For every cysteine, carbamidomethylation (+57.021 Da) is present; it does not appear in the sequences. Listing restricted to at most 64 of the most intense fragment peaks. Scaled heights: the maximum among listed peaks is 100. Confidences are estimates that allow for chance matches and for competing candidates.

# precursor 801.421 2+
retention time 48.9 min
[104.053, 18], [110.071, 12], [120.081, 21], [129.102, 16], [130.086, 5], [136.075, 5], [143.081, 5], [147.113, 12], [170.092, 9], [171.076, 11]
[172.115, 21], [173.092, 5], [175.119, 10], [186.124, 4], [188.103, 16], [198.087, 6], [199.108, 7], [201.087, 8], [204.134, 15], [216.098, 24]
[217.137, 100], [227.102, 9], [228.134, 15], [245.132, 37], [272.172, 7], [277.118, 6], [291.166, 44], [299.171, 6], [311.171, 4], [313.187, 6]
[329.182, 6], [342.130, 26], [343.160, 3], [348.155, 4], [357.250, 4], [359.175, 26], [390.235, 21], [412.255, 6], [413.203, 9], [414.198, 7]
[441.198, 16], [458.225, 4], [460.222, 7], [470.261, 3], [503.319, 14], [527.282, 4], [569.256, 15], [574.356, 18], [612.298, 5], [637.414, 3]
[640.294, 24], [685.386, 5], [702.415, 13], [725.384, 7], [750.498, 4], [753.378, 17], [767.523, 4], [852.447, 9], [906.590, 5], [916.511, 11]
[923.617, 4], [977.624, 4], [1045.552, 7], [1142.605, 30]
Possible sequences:
- MLNTPEDVQALVSGK (confidence 99%)
Modifications: none
Monoisotopic mass: 1600.8131 Da
Bond coverage: 12 of 14
Protein match: 26S proteasome non-ATPase regulatory subunit 11 (PSMD11, O00231)
Taxon: Homo sapiens
Precursor neutral mass: 1600.827 Da
Identified fragments: immonium M 104.05, y(1)-H2O 129.10, y(1)-NH3 130.09, y(1) 147.11, y(2)-H2O 186.12, internal NT-CO 188.10, internal NT-H2O 198.09, internal TP 199.11, y(2) 204.13, internal NT 216.10, a(2) 217.14, internal PE 227.10, internal LN 228.13, b(2) 245.13, y(3) 291.17, internal VQA 299.17, internal LNT-H2O 311.17, internal QAL 313.19, internal LNT 329.18, internal PED 342.13, internal DVQ 343.16, b(3) 359.18, y(4) 390.24, internal VQAL 412.26, internal DVQA 414.20, internal PEDV 441.20, b(4) 460.22, y(5) 503.32, internal PEDVQ 569.26, y(6) 574.36, internal PEDVQA 640.29, y(7)-NH3 685.39, y(7) 702.42, y(9) 916.51, y(10) 1045.55, y(11) 1142.61

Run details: In terms of species, the sample is from Homo sapiens. Fragmentation used: HCD.